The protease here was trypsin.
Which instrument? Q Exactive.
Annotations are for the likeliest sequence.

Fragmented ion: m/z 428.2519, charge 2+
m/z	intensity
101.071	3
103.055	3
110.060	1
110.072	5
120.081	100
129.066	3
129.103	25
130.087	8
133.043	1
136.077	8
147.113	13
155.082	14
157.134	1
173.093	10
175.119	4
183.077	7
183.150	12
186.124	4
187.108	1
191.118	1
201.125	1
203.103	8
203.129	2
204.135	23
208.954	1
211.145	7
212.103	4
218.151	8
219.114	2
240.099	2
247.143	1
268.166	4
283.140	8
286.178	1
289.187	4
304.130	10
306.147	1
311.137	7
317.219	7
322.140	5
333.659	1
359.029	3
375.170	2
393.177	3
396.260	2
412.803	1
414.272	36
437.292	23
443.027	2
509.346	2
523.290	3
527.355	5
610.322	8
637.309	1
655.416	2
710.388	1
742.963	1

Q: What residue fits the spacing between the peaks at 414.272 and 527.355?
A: Gap 113.083: leucine or isoleucine (L/I), residue mass 113.084.

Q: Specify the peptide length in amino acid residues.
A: 9 residues in total.

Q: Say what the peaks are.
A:
m/z 147.113: y1
m/z 204.135: y2
m/z 317.219: y3
m/z 414.272: y4
m/z 527.355: y5
m/z 655.416: y7
m/z 129.103: y1-H2O
m/z 130.087: y1-NH3
m/z 186.124: y2-H2O
m/z 187.108: y2-NH3
m/z 396.260: y4-H2O
m/z 183.077: b2-H2O
m/z 240.099: b3-H2O
m/z 311.137: b4-H2O
m/z 173.093: a2
m/z 268.166: internal PLG

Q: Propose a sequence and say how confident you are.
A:
#1 EAGALPLGK [99%]

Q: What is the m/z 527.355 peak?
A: m/z 527.355: y5, the last 5 residues (LPLGK), charge 1+.

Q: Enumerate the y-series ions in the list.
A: y1, y2, y3, y4, y5 and y7.